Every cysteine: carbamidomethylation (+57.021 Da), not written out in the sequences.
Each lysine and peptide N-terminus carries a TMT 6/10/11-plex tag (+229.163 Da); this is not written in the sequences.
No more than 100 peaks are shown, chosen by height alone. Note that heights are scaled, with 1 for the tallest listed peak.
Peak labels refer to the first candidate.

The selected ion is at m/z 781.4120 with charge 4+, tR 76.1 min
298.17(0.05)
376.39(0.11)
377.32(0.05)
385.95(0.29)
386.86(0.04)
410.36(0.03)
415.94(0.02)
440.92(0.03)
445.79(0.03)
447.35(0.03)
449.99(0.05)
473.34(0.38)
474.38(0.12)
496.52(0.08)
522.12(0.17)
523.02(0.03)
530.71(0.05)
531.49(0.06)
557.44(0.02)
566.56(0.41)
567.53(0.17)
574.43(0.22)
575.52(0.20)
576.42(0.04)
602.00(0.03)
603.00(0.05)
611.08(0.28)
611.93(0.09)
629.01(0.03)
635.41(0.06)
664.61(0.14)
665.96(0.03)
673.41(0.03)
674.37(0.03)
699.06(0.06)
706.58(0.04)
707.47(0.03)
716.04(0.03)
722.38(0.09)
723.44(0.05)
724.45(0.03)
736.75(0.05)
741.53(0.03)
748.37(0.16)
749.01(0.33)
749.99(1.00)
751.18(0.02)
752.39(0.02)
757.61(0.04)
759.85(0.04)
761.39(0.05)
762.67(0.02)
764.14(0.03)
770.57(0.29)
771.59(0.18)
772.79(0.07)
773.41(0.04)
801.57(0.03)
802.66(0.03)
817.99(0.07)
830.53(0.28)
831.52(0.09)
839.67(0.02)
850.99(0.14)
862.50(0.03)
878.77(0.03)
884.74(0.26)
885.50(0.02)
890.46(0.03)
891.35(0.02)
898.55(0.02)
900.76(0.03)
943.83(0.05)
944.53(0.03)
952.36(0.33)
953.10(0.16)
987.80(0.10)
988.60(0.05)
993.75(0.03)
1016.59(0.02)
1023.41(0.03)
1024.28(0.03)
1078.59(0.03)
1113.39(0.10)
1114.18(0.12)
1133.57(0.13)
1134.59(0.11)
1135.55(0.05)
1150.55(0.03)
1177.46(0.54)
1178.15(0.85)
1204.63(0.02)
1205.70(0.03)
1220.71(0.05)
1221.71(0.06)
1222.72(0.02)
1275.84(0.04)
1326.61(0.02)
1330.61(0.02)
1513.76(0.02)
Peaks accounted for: 376.39 (y1); 385.95 (y5++); 473.34 (y2); 474.38 (y2 iso1); 574.43 (y3); 611.08 (b10++); 722.38 (b4); 723.44 (b4 iso1); 770.57 (y5); 771.59 (y5 iso1); 890.46 (b6); 898.55 (y6); 952.36 (y16++); 987.80 (y17++); 1078.59 (b8); 1113.39 (b20++); 1177.46 (b21++); 1220.71 (b10)
First choice: M[Oxidation]TPFPATSAAPEPHPSTSTAQPVTPK
Match confidence: 99%
Calculated mass: 3121.6160 Da
Mass error: +0.9 ppm
Share of listed intensity explained: 31%
Backbone bonds with an ion: 10 of 25
Organism: Homo sapiens
Measured neutral mass: 3121.619 Da
Residues the ladder does not order: M1-F4, P5-A6, T7-S8, P11-A20, P22-V23

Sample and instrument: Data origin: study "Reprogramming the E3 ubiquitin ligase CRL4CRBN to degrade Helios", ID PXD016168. This one is from Homo sapiens. The sample: run type: fraction series; strain: Jurkat; material: cells; health: T-cell acute lymphoblastic leukemia cell line; time: 4 hours; tmt channels: vehicle (DMSO) x3, ALV1 1 µM, ALV2 1 µM; fraction: 11. The proteins were cleaved with trypsin. Precursors were fragmented using CID; instrument: Orbitrap Fusion Lumos. Fragment masses are of low resolution, good to about 0.5 m/z.